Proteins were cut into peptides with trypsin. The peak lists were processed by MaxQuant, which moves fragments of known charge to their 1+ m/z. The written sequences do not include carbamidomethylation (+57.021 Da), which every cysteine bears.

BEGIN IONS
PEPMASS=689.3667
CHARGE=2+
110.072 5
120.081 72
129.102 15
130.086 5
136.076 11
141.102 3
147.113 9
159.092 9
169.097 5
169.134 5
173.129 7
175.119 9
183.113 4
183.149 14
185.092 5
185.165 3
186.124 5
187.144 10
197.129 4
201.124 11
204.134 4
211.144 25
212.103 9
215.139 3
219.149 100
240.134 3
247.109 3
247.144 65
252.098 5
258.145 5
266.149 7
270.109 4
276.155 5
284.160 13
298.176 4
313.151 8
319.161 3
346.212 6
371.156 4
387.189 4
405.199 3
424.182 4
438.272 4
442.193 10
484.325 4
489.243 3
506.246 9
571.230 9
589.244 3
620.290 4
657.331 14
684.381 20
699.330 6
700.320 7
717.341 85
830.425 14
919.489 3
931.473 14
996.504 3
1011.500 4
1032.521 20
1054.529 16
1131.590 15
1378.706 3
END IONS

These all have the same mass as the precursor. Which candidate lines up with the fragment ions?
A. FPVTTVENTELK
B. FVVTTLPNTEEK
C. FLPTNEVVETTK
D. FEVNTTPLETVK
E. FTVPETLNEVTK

Result: B, FVVTTLPNTEEK.

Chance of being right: 99%
Explained peaks:
120.081	Imm-F
129.102	y1-H2O
130.086	y1-NH3
147.113	y1
173.129	internal-VT-CO
183.113	internal-VT-H2O
183.149	internal-LP-CO
187.144	internal-TL-CO
197.129	internal-TL-H2O
201.124	internal-VT
211.144	internal-LP
212.103	internal-PN
215.139	internal-TL
219.149	a2
247.144	b2
258.145	y2-H2O
276.155	y2
313.151	internal-PNT
346.212	b3
387.189	y3-H2O
405.199	y3
442.193	internal-PNTE
506.246	y4
620.290	y5
699.330	y6-H2O
700.320	y6-NH3
717.341	y6
830.425	y7
931.473	y8
1032.521	y9
1131.590	y10